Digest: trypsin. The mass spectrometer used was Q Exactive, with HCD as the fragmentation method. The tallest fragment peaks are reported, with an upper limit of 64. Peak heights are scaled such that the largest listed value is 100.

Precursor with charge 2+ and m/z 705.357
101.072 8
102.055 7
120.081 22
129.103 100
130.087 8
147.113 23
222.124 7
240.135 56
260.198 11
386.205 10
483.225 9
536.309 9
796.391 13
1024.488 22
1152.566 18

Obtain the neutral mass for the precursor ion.
Taking the proton mass 1.00728 off the m/z and then multiplying by 2 gives 1408.699 Da.

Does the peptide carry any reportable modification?
Modifications to report: none.

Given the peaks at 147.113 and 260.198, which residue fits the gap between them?
The gap comes to 113.085. The residue that fits is leucine or isoleucine (L/I), residue mass 113.084.

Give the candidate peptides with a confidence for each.
1) EKQDLMEFEIK	99%

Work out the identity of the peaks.
101.07: Q immonium, 102.06: a_1, 120.08: F immonium, 129.10: y_1-H2O, 130.09: y_1-NH3, 147.11: y_1, 240.14: b_2-H2O, 260.20: y_2, 386.21: b_3, 483.23: b_4-H2O, 536.31: y_4, 796.39: y_6, 1152.57: y_9

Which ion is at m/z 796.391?
You are looking at y_6 at m/z 796.391, which corresponds to the last 6 residues (MEFEIK), charge 1+.